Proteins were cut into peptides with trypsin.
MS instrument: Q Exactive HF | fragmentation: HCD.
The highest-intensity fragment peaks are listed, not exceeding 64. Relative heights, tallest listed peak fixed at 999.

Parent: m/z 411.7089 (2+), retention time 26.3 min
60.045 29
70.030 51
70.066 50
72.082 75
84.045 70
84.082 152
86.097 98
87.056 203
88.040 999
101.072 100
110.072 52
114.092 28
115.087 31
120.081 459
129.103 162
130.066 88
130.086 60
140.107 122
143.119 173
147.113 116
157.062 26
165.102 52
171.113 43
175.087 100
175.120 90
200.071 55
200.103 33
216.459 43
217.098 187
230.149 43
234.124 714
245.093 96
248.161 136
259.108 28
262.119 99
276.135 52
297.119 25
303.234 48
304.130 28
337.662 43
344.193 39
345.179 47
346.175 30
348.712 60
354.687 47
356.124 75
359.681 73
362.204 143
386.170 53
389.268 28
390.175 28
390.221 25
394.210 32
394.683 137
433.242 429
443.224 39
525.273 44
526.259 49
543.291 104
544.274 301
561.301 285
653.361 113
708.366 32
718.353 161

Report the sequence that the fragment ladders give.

For precursor m/z 411.7089 and charge 2+: neutral mass 821.403 Da.

y series, read from the C-terminus, beginning at water plus a proton (19.018):
y1 147.113: +128.095 = K
y2 248.161: +101.048 = T
y3 362.204: +114.043 = N
y4 433.242: +71.038 = A
y5 561.301: +128.059 = Q
y6 708.366: +147.065 = F
How far from the last y ion to MH+? 114.04 = N

b fragments, read from the N-terminus, starting with one proton (1.007):
b2 262.119: +261.112 = a gap (could be F + N, in either order)
b3 390.175: +128.056 = Q

Calculated mass 821.403 Da; matched peptide NFQANTK.

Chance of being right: 0.99
Fragment ions:
m/z 84.045: imm(Q-NH3)
m/z 84.082: imm(K-NH3)
m/z 87.056: a1+
m/z 101.072: imm(Q)
m/z 120.081: imm(F)
m/z 129.103: y1-H2O+
m/z 130.086: y1-NH3+
m/z 147.113: y1+
m/z 200.103: QA internal
m/z 230.149: y2-H2O+
m/z 234.124: a2+
m/z 245.093: b2-NH3+
m/z 248.161: y2+
m/z 262.119: b2+
m/z 276.135: FQ internal
m/z 344.193: y3-H2O+
m/z 345.179: y3-NH3+
m/z 346.175: y6-NH3++
m/z 354.687: y6++
m/z 362.204: y3+
m/z 390.175: b3+
m/z 433.242: y4+
m/z 543.291: y5-H2O+
m/z 544.274: y5-NH3+
m/z 561.301: y5+
m/z 708.366: y6+